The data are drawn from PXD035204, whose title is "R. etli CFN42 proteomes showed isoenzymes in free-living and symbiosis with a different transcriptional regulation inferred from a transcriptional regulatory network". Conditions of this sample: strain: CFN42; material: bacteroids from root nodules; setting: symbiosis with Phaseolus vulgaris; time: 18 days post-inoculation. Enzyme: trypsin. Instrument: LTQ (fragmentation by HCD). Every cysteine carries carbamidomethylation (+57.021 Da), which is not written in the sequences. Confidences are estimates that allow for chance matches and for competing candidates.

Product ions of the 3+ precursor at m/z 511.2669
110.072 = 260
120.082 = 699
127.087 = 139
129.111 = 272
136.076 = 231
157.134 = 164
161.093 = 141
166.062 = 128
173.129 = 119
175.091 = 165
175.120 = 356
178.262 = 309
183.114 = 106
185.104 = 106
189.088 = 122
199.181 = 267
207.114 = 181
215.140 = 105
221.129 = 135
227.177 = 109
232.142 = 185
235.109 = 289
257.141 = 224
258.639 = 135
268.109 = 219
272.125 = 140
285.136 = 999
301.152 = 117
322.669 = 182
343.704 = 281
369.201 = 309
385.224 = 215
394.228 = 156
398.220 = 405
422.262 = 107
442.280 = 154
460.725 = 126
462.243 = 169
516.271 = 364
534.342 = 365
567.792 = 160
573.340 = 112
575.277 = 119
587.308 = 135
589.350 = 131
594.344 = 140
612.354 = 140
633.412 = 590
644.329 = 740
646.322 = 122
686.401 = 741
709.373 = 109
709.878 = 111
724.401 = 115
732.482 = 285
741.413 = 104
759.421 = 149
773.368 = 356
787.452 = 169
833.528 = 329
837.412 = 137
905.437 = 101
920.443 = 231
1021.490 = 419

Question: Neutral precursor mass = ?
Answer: The expression (m/z − 1.00728) × 3 evaluates to 1530.779 Da.

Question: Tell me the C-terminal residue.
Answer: That is arginine (R).

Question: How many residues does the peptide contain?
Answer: The peptide has 13 residues.

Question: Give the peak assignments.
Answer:
- 285.14: b2
- 644.33: y6
- 120.08: immonium F
- 1021.49: y9
- 398.22: b3
- 516.27: y4
- 773.37: y7
- 175.12: y1
- 369.20: y3
- 199.18: internal II-CO
- 110.07: immonium H
- 920.44: y8
- 257.14: a2
- 232.14: y2
- 322.67: y6(2+)
- 462.24: y12(3+)
- 567.79: y10(2+)
- 759.42: b6
- 594.34: b5-H2O
- 612.35: b5
- 258.64: y4(2+)
- 587.31: y5
- 460.73: y8(2+)
- 227.18: internal II
- 185.10: y3(2+)
- 215.14: internal IT
- 741.41: b6-H2O

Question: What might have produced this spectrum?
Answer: FHIITFEGAFHGR (99%)